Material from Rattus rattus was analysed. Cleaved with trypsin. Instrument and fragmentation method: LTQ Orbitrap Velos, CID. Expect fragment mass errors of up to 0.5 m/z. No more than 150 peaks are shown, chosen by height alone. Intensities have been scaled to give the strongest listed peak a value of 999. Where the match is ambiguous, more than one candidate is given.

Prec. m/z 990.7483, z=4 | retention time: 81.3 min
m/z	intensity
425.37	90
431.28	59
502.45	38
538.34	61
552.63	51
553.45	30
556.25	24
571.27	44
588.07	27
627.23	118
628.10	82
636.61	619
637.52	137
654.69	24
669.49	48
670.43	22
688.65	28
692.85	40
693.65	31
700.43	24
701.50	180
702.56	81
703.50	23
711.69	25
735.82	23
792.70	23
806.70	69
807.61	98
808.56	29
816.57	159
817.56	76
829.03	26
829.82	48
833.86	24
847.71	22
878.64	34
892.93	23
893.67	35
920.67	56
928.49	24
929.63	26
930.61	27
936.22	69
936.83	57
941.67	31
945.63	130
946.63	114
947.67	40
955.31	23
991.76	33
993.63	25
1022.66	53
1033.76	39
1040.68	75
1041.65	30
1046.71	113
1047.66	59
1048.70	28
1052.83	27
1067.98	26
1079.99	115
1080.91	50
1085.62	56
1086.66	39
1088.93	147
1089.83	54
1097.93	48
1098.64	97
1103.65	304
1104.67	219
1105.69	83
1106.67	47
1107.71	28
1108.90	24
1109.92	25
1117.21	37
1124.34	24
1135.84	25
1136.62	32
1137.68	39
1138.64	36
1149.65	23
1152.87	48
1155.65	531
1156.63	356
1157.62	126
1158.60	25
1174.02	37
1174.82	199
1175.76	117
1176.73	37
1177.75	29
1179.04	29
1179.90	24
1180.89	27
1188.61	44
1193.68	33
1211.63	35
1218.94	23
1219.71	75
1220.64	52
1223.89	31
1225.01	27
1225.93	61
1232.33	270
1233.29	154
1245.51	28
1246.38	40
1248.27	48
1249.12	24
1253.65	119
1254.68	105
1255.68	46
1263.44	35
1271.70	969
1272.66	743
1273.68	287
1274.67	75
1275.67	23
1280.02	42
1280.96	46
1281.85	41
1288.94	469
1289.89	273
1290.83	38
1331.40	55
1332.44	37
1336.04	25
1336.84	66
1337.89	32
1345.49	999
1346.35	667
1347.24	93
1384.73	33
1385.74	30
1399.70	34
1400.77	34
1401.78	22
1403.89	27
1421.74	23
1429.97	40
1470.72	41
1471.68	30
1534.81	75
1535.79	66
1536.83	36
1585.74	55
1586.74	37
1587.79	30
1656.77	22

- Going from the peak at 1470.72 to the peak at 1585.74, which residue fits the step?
  The residue matching the gap of 115.02 is aspartate (D), residue mass 115.03.

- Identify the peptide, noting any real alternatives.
  [Acetyl]-SAIQNLHSFDPFADASK[iTRAQ8plex]GDDLLPAGTEDYIHIR
Chance of being right: 0.99

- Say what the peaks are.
  * 425.37 = y3
* 627.23 = b11^2
* 636.61 = y11^2
* 669.49 = b6
* 670.43 = b6+i
* 701.50 = y5
* 702.56 = y5+i
* 816.57 = y6
* 817.56 = y6+i
* 945.63 = y7
* 1040.68 = b9
* 1041.65 = b9+i
* 1046.71 = y8
* 1047.66 = y8+i
* 1085.62 = y9-18
* 1088.93 = b17^2
* 1103.65 = y9
* 1104.67 = y9+i
* 1155.65 = b10
* 1156.63 = b10+i
* 1174.82 = b19^2 or y10
* 1232.33 = b20^2
* 1253.65 = y11-18
* 1271.70 = y11
* 1272.66 = y11+i
* 1288.94 = b21^2
* 1345.49 = b22^2
* 1399.70 = b12
* 1400.77 = b12+i
* 1470.72 = b13
* 1471.68 = b13+i
* 1585.74 = b14
* 1586.74 = b14+i
* 1656.77 = b15

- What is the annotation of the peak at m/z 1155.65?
  m/z 1155.65 is due to b10, that is, the first 10 residues (SAIQNLHSFD), charge 1+.

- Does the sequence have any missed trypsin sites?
  Cleavage was missed after K17, for a total of 1.